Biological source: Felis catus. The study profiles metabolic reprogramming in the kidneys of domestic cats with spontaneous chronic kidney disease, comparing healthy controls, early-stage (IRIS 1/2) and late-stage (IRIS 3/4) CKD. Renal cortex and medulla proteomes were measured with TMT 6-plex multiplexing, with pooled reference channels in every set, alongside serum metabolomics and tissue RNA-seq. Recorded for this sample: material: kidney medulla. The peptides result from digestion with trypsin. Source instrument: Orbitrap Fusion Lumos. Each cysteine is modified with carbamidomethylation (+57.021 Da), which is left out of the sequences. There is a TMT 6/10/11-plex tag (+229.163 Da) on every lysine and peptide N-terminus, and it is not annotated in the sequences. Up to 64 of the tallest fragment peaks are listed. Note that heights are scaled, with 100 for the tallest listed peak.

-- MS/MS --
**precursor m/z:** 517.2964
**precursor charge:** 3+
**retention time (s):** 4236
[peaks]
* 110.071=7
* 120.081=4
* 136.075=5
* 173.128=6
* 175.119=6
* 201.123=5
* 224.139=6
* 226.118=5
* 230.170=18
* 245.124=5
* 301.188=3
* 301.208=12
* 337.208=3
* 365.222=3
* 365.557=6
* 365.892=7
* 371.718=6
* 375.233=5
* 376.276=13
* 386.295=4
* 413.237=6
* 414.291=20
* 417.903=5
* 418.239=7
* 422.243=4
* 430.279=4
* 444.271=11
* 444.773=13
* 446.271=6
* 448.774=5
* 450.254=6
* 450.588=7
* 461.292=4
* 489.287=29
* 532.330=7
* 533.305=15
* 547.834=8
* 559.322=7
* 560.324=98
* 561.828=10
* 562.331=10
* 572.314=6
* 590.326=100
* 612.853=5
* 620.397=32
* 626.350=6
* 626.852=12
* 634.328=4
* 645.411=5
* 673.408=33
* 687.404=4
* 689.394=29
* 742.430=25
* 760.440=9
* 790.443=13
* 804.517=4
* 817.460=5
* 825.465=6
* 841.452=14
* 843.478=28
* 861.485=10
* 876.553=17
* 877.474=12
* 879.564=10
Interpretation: TSAALSTVGSAISR
Confidence: 0.99
Elemental formula: C62[13C]4H117N18[15N]O23
Mass error: -0.0 ppm
Intensity explained: 59%
Backbone bonds with an ion: 10 of 13
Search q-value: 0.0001
Protein match: TPD52 like 2 (TPD52L2, A0ABI7WT49)
Protein positions: 140-153
Measured neutral mass: 1548.867 Da
Fragment annotation:
| m/z | ion |
|---|---|
| 173.128 | int. LS-CO |
| 175.119 | y1 |
| 201.123 | int. LS |
| 230.170 | intact tag |
| 245.124 | y2-NH3 |
| 375.233 | y3 |
| 446.271 | y4 |
| 461.292 | a3 |
| 489.287 | b3 |
| 532.330 | a4 |
| 533.305 | y5 |
| 560.324 | b4 |
| 572.314 | y6-H2O |
| 590.326 | y6 |
| 645.411 | a5 |
| 673.408 | b5 |
| 689.394 | y7 |
| 742.430 | b6-H2O |
| 760.440 | b6 |
| 790.443 | y8 |
| 843.478 | b7-H2O |
| 861.485 | b7 |
| 877.474 | y9 |